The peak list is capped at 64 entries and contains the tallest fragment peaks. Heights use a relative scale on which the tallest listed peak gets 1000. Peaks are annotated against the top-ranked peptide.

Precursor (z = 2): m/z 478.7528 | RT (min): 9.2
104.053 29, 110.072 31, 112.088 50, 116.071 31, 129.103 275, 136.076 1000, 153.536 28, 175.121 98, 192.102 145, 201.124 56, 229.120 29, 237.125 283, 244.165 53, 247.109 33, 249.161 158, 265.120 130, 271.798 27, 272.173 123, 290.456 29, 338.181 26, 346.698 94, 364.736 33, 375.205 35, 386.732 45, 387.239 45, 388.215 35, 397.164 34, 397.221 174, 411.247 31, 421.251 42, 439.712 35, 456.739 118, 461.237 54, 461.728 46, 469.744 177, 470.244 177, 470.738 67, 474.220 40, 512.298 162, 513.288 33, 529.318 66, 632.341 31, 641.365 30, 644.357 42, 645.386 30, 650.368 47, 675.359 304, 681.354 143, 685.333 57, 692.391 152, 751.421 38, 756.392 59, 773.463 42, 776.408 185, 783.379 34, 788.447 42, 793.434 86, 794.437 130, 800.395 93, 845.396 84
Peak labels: [(136.076, "Y immonium"), (675.359, "y5-NH3"), (237.125, "a2"), (776.408, "y6-NH3"), (470.244, "precursor-NH3 2+"), (469.744, "precursor-H2O 2+"), (397.221, "y6 2+"), (512.298, "y4-NH3"), (692.391, "y5"), (265.120, "b2"), (272.173, "y2"), (175.121, "y1"), (346.698, "y5 2+"), (793.434, "y6"), (529.318, "y4"), (685.333, "b5"), (112.088, "R-NH3 immonium"), (388.215, "y6-H2O 2+"), (247.109, "b2-H2O"), (411.247, "y3-NH3"), (338.181, "y5-NH3 2+")]
Matches:
#1 YTYTRPR, high
Chemical formula: C43H65N13O12
Monoisotopic mass: 955.4876 Da
Mass error: +3.6 ppm
Termini: one end was not made by the enzyme

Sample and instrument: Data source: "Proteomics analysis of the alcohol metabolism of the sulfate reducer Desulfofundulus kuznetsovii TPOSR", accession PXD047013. The sample was taken from Desulfofundulus sp. TPOSR. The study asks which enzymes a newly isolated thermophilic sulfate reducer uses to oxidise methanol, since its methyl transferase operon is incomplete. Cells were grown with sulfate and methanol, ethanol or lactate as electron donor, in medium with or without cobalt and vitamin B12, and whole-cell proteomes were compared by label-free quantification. Recorded for this sample: strain: TPOSR (DSM 110707); genome: GCF_011393055.1; material: cells; treatment: methanol (20 mM) as electron donor; time: mid-exponential phase. Peptides were produced with trypsin as the protease. These are HCD spectra acquired on Orbitrap Exploris 480.